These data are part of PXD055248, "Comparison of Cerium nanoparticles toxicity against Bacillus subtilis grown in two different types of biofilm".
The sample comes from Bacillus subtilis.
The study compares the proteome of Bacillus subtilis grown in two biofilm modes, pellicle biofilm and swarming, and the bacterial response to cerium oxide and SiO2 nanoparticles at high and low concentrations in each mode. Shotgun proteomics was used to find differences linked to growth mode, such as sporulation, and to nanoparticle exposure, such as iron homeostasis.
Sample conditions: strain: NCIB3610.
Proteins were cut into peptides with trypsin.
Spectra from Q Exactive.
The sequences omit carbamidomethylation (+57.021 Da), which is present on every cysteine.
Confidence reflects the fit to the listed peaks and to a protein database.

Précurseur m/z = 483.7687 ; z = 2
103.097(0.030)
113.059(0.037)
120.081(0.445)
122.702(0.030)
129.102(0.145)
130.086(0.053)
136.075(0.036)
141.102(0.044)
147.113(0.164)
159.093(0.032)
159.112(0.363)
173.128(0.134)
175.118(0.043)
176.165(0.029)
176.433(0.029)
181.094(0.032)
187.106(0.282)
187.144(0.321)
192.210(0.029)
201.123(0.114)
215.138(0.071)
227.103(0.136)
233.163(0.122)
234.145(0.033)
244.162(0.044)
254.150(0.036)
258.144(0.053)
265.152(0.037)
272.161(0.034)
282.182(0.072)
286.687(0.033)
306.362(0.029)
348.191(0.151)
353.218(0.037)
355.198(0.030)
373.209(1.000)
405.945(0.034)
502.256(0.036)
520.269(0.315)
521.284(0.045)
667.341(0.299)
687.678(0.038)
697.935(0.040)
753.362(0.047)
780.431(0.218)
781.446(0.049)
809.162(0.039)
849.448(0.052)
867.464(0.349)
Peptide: VSLFFPEK (confidence 0.99)
PTMs: none | Elemental formula: C48H71N9O12 | Theoretical neutral mass: 965.5222 Da | Protein: Ferredoxin--NADP reductase 1 (ycgT, O31475) | Position in protein: 46-53 | Protein's organism: Bacillus subtilis
Fragment matches:
147.113	y1
373.209	y3
520.269	y4
667.341	y5
780.431	y6
867.464	y7
187.106	b2
129.102	y1-18
130.086	y1-17
258.144	y2-18
355.198	y3-18
849.448	y7-18
282.182	b3-18
159.112	a2
173.128	internal-SL-28
201.123	internal-SL
227.103	internal-PE
348.191	internal-SLF
120.081	immonium F